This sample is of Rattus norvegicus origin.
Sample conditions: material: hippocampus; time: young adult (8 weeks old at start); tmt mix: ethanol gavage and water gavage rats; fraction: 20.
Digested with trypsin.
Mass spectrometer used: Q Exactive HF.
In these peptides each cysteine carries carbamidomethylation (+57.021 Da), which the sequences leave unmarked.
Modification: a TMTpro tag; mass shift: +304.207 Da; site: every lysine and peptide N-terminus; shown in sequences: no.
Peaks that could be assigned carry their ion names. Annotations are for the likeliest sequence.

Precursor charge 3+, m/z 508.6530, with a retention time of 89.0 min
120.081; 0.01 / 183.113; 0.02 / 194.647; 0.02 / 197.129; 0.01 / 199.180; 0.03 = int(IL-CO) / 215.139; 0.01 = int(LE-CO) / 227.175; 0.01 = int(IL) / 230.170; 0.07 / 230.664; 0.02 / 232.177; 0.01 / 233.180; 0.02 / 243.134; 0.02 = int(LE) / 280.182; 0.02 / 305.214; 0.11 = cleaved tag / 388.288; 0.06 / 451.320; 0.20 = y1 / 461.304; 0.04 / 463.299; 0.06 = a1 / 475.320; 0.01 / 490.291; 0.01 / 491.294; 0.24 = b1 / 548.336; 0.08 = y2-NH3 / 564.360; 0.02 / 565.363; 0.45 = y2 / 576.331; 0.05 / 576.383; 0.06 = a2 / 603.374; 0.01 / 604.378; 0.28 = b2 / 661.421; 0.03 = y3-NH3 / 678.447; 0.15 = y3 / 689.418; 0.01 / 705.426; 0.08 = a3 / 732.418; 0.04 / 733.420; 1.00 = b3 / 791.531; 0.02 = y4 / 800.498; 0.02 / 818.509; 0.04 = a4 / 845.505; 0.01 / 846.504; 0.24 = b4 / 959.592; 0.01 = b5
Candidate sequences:
  WLEILNK, 99%
Mods: only the fixed ones; Mass error: +0.2 ppm; Share of listed intensity explained: 87%; Cleavages seen: 6 of 6; Protein's organism: Rattus norvegicus; Neutral mass: 1522.937 Da